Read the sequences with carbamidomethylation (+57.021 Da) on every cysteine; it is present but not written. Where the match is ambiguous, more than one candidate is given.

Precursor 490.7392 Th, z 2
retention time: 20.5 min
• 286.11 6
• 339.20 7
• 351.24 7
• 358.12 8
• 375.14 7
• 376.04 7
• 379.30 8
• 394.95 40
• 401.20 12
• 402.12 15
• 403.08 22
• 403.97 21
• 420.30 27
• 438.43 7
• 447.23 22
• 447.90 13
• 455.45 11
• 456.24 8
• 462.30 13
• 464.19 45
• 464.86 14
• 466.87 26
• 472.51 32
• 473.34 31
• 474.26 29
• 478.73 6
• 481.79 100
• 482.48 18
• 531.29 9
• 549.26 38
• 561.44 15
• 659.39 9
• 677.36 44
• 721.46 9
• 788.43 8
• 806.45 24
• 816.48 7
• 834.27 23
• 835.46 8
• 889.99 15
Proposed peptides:
  SSEKECLK (99%)
Modifications: only the fixed ones | Formula: C39H69N11O16S | Calculated monoisotopic mass: 979.4644 Da | Share of listed intensity explained: 44% | Backbone bonds with an ion: 6 of 7 | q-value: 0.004 | Protein match: Kunitz-type serine protease inhibitor A (NCL1_58485, A0A8X6TP97) | Taxon: Nephila pilipes | Precursor neutral mass: 979.464 Da | Cleavage: one end was not made by the enzyme
Identified fragments:
481.79,p-H2O^2
677.36,y5
549.26,y4
420.30,y3
806.45,y6
834.27,b7
447.23,y7^2
531.29,y4-H2O
659.39,y5-H2O
788.43,y6-H2O
835.46,b7 13C
816.48,b7-H2O
438.43,y7-H2O^2
339.20,y5^2
286.11,b3-H2O

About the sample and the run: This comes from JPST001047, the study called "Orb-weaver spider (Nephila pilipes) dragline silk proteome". Derived from Nephila pilipes. Conditions of this sample: material: dragline silk. Proteins were cut into peptides with trypsin. Instrument: LTQ Orbitrap. Fragment tolerance: 0.5 m/z.